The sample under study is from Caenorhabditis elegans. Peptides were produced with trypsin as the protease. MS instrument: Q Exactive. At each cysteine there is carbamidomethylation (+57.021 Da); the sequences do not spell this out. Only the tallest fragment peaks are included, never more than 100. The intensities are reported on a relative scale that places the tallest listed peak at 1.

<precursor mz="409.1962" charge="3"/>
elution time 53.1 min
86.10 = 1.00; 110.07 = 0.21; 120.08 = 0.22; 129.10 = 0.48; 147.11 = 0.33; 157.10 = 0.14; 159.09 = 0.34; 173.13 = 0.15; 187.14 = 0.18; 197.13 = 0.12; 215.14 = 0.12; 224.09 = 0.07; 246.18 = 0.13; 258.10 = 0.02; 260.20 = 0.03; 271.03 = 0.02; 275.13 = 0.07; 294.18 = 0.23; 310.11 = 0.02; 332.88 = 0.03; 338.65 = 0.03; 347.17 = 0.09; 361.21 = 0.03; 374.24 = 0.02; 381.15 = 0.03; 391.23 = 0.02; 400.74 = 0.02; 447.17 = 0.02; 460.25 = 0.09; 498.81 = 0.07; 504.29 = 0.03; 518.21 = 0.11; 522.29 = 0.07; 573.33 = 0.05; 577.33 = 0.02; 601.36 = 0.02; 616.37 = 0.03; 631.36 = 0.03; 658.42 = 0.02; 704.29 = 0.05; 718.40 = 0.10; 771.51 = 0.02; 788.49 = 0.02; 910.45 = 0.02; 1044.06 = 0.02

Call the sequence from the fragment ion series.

A precursor at m/z 409.1962 with charge 3+ means a neutral mass of 1224.567 Da.

y series from the C-terminal end, starting value H2O + H+ (19.018):
y1 147.11: +128.09 = K
y2 294.18: +147.07 = F
y4 522.29: +228.11 = a gap that may be D + L/I, or E + V, or M + P (this step gives no order)
From the final y ion to the full peptide (MH+): 703.28 = a stretch that the mass alone does not identify

The b ladder begins at 1.007 (a proton) and is read from the N-terminus:
b2 275.13: +274.12 = tentatively H + H
b4 447.17: +172.04 = a gap that may be D + G (this step gives no order)
b5 518.21: +71.04 = A
b6 704.29: +186.08 = W

Combined: [274.12][172.04]AW[228.11]FK. These steps give only the mass of each gap.

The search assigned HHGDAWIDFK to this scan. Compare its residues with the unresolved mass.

The gap of 274.12 is HH, calculated 274.118.
The gap of 172.04 is GD, calculated 172.048.
The gap of 228.11 is ID, calculated 228.111.
The peptide's calculated mass is 1224.568 Da.

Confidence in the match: 99%
Explained peaks:
m/z 86.10: immonium L/I
m/z 110.07: immonium H
m/z 120.08: immonium F
m/z 129.10: y1-H2O
m/z 147.11: y1
m/z 159.09: immonium W
m/z 224.09: b4++
m/z 275.13: b2
m/z 294.18: y2
m/z 310.11: internal HGD
m/z 381.15: internal HGDA
m/z 447.17: b4
m/z 518.21: b5
m/z 522.29: y4
m/z 704.29: b6